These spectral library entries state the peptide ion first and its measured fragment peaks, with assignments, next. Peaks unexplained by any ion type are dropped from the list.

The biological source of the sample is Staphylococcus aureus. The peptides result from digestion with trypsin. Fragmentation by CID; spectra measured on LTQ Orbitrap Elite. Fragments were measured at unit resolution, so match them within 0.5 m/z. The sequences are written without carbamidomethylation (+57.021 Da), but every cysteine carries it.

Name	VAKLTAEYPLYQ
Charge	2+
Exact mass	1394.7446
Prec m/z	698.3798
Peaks
281.13 (7) [b3-H2O] | 310.11 (15) [y2] | 513.34 (13) [b5] | 520.33 (83) [y4]
521.40 (4) [y4+i] | 584.34 (28) [b6] | 613.39 (5) [y10²⁺] | 625.35 (30) [b11²⁺]
683.40 (100) [y5] | 684.44 (12) [y5+i] | 689.55 (27) [parent-H2O²⁺] | 713.45 (52) [b7]
714.53 (15) [b7+i] | 812.48 (8) [y6] | 858.55 (5) [b8-H2O] | 876.50 (87) [b8]
877.54 (19) [b8+i] | 883.58 (19) [y7] | 984.64 (5) [y8] | 1086.68 (35) [b10]
1087.80 (10) [b10+i] | 1097.72 (4) [y9] | 1225.83 (6) [y10] | 1249.75 (44) [b11]
1250.73 (16) [b11+i]
Probability correct: 99%

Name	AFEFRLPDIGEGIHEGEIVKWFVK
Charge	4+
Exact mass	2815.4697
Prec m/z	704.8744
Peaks
614.69 (14) [y16³⁺] | 618.34 (9) [y10²⁺] | 633.42 (10) [b17³⁺ or b5-H2O] | 685.39 (13) [y18³⁺]
686.60 (36) [y11²⁺] | 764.55 (6) [b6] | 771.72 (12) [y13²⁺] | 775.11 (10) [y20³⁺]
823.85 (24) [y21³⁺] | 864.72 (24) [y15²⁺] | 867.18 (100) [y22³⁺] | 976.60 (5) [b8]
Probability correct: 99%

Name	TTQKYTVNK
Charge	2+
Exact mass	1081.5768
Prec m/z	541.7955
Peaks
175.12 (2) [a2] | 203.11 (4) [b2] | 244.23 (3) [y2-NH3] | 261.25 (10) [y2]
313.19 (3) [b3-H2O] | 360.37 (6) [y3] | 441.00 (33) [y7²⁺] | 459.43 (6) [b4]
461.32 (15) [y4] | 462.48 (3) [y4+i] | 491.61 (21) [y8²⁺] | 532.93 (100) [parent-H2O²⁺]
604.35 (4) [b5-H2O] | 622.32 (6) [b5] | 624.37 (31) [y5] | 625.37 (14) [y5+i]
723.41 (6) [b6] | 752.50 (28) [y6] | 753.54 (9) [y6+i] | 804.55 (5) [b7-H2O]
822.48 (17) [b7] | 823.52 (5) [b7+i] | 863.56 (10) [y7-NH3] | 864.52 (5) [y7-NH3+i]
880.52 (23) [y7] | 881.60 (6) [y7+i] | 919.52 (3) [b8-NH3] | 936.64 (7) [b8]
Probability correct: 99%